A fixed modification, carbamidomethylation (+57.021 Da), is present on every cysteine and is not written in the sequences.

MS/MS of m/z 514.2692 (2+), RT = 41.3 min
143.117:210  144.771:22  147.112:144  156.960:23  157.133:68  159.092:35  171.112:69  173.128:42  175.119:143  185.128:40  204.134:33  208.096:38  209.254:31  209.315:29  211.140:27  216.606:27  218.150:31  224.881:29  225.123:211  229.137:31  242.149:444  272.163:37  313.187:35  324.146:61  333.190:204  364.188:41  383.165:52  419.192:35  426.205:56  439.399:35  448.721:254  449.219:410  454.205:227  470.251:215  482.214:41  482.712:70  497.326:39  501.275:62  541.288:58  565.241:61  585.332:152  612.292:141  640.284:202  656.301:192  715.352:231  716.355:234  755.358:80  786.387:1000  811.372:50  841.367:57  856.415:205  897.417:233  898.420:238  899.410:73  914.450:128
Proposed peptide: IQASSAHWK (0.99)
Monoisotopic mass: 1026.5247 Da
Intensity explained: 52%
Cleavages seen: 7 of 8
Protein match: Transcription antitermination protein NusB (nusB, Q6MNX9)
Position in protein: 65-73
Species: Bdellovibrio bacteriovorus
Identified fragments:
mz,ion
786.387,y7
242.149,b2
448.721,y8-18(2+)
898.420,y8-17+i
897.417,y8-17
715.352,y6
470.251,y3
225.123,b2-17
333.190,y2
147.112,y1
914.450,y8
324.146,int(HW)
541.288,y4
383.165,int(SSAH)
482.214,int(SAHW)
159.092,immonium W
313.187,b3

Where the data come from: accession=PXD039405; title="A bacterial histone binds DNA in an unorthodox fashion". Sample conditions: organism: Bdellovibrio bacteriovorus; material: cells; extract: whole cell extract; method: Q Exactive, HCD, 120 min gradient. The peptides result from digestion with trypsin. The data were collected using HCD fragmentation.